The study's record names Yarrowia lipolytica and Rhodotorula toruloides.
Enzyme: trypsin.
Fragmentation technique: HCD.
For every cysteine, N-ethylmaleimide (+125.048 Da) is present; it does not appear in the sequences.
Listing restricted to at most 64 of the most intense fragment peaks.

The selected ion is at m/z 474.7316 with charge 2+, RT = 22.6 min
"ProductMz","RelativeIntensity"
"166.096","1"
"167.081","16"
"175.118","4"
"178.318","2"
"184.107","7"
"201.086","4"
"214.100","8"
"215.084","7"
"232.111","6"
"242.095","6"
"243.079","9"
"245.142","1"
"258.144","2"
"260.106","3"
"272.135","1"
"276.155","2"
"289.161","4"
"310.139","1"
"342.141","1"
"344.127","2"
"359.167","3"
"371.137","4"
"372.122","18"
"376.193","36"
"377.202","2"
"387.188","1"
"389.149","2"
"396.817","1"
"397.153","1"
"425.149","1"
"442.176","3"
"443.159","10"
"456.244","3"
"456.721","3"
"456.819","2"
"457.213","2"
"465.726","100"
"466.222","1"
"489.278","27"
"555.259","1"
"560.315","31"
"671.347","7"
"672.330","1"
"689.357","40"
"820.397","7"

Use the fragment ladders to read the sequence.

The 2+ precursor ion, m/z 474.7316, has neutral mass 947.449 Da.

y series read C-terminus first; origin at water plus a proton (19.018):
y1 175.118: +156.100 = R
y2 289.161: +114.043 = N
y3 376.193: +87.032 = S
y4 489.278: +113.085 = L/I
y5 560.315: +71.037 = A
y6 689.357: +129.042 = E
y7 820.397: +131.040 = M
MH+ exceeds the last y ion by 128.06, corresponding to Q

b ladder, starting at 1.007 for a proton, read from the N-terminus:
b2 260.106: +259.099 = a gap that may be M + Q (this step gives no order)
b3 389.149: +129.043 = E

The sequence assigned to this spectrum is QMEALSNR, and its computed mass is 947.449 Da. Telling L from I takes more than these masses.

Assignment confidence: very high
Assignments: 175.118 y1, 201.086 internal-EA, 232.111 a2, 242.095 b2-H2O, 243.079 b2-NH3, 245.142 y4^2, 260.106 b2, 272.135 y2-NH3, 289.161 y2, 359.167 y3-NH3, 371.137 b3-H2O, 372.122 b3-NH3, 376.193 y3, 389.149 b3, 442.176 b4-H2O, 443.159 b4-NH3, 465.726 precursor-H2O^2, 466.222 precursor-NH3^2, 489.278 y4, 555.259 b5-H2O, 560.315 y5, 671.347 y6-H2O, 672.330 y6-NH3, 689.357 y6, 820.397 y7